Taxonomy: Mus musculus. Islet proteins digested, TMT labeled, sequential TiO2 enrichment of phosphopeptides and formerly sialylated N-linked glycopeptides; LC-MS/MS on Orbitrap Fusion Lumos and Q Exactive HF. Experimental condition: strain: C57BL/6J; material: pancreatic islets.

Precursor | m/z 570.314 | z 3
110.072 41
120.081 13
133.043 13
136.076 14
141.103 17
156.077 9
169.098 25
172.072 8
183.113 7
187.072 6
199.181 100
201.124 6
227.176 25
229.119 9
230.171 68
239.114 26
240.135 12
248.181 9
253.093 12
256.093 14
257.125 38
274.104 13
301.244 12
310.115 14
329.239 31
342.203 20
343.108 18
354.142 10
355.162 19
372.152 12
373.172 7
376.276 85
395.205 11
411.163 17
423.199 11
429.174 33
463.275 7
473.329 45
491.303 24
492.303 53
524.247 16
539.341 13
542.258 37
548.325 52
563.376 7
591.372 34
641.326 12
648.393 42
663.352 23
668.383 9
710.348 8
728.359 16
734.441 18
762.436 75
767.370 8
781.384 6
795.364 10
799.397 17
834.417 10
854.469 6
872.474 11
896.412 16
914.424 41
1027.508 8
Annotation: 136.076 [immonium Y]; 230.171 [whole tag]; 301.244 [a1]; 329.239 [b1]; 376.276 [y1]; 491.303 [y2]; 492.303 [b2]; 548.325 [y3]; 563.376 [a3]; 591.372 [b3]; 648.393 [b4]; 663.352 [y4]; 734.441 [a5]; 762.436 [b5]; 834.417 [y6]
Possible identities:
* (tmt)-VYVGNLGNN(deam)GN(deam)K(tmt) [0.98]
Modified residues: a TMT 6/10/11-plex tag on the N-terminus, deamidation on N9, deamidation on N11 and a TMT 6/10/11-plex tag on K12 | Chemical formula: C69[13C]8H123N17[15N]2O24 | Explained intensity: 39% | Cleavages seen: 10 of 11 | Organism: Mus musculus | Measured neutral mass: 1707.920 Da | Order not shown by the fragments: G7-N8